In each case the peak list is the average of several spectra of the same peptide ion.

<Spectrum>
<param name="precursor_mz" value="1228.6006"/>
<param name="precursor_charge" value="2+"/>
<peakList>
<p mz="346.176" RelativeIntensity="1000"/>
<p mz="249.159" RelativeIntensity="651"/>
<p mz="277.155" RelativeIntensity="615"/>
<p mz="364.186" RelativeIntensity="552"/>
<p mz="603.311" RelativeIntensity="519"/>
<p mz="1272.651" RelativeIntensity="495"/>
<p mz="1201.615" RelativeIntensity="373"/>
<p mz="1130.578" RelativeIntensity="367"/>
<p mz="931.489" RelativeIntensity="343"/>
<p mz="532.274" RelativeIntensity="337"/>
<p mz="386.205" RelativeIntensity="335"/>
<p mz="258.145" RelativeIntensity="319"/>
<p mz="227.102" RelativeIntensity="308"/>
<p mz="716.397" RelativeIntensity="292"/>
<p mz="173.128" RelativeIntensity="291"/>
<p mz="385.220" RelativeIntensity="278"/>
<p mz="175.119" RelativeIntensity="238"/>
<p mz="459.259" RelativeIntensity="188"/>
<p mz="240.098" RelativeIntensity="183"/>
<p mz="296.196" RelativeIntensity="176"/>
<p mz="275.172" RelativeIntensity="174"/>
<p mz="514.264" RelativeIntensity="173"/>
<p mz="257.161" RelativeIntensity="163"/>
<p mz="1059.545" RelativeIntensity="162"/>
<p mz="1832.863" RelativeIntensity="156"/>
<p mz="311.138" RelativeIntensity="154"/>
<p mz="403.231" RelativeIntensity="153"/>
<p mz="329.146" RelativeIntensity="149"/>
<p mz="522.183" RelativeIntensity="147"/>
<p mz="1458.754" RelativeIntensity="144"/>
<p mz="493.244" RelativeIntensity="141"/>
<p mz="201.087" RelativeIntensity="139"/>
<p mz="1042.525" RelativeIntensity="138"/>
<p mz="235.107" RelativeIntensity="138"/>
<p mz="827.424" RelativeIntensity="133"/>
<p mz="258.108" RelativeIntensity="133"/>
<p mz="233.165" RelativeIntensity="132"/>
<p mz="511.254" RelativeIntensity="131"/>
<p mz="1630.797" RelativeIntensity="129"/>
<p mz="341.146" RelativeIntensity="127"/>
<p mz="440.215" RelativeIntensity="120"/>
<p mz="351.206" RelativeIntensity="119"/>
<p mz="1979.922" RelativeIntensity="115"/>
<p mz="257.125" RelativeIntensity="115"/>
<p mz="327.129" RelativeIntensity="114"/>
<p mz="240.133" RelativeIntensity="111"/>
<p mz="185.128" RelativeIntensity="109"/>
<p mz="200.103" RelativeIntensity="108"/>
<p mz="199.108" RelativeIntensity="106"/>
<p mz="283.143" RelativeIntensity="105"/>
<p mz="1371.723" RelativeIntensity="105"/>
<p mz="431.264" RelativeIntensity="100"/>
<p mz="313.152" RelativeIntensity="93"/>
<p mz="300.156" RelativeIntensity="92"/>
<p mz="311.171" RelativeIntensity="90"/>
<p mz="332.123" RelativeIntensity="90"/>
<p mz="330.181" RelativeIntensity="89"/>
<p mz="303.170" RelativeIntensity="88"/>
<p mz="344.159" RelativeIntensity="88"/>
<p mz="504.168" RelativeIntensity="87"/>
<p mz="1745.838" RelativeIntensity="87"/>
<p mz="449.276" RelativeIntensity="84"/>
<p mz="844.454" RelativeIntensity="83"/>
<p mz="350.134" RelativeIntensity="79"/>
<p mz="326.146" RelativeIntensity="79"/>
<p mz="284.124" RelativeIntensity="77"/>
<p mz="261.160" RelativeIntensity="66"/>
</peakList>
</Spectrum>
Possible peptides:
#1 YLSIFSDGDSVAAAQSQLAEQQK - very strong, 99%
Molecular formula: C106H166N28O39
Monoisotopic mass: 2455.1867 Da
Bonds covered: 19 of 22
Protein match: Cellulose synthase operon protein C (bcsC, P37650)
Protein positions: 241-263
Order taken from the database: Y1-L2, G8-D9, Q22-K23
Identified fragments: 275.172 -> y2; 403.231 -> y3; 532.274 -> y4; 603.311 -> y5; 716.397 -> y6; 844.454 -> y7; 931.489 -> y8; 1059.545 -> y9; 1130.578 -> y10; 1201.615 -> y11; 1272.651 -> y12; 1371.723 -> y13; 1458.754 -> y14; 1630.797 -> y16; 1745.838 -> y17; 1832.863 -> y18; 1979.922 -> y19; 277.155 -> b2; 364.186 -> b3; 257.161 -> y2-H2O; 258.145 -> y2-NH3; 385.220 -> y3-H2O; 386.205 -> y3-NH3; 514.264 -> y4-H2O; 827.424 -> y7-NH3; 1042.525 -> y9-NH3; 346.176 -> b3-H2O; 459.259 -> b4-H2O; 249.159 -> a2; 185.128 -> int. LA; 200.103 -> int. AQ; 201.087 -> int. AE; 233.165 -> int. IF-CO; 235.107 -> int. FS; 240.098 -> int. EQ-H2O; 257.125 -> int. QQ; 258.108 -> int. EQ; 261.160 -> int. IF; 311.138 -> int. AEQ-H2O; 326.146 -> int. QSQ-H2O; 329.146 -> int. AEQ; 332.123 -> int. FSD-H2O; 344.159 -> int. QSQ; 350.134 -> int. FSD

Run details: This sample is of Escherichia coli origin. Which fragmentation method? HCD.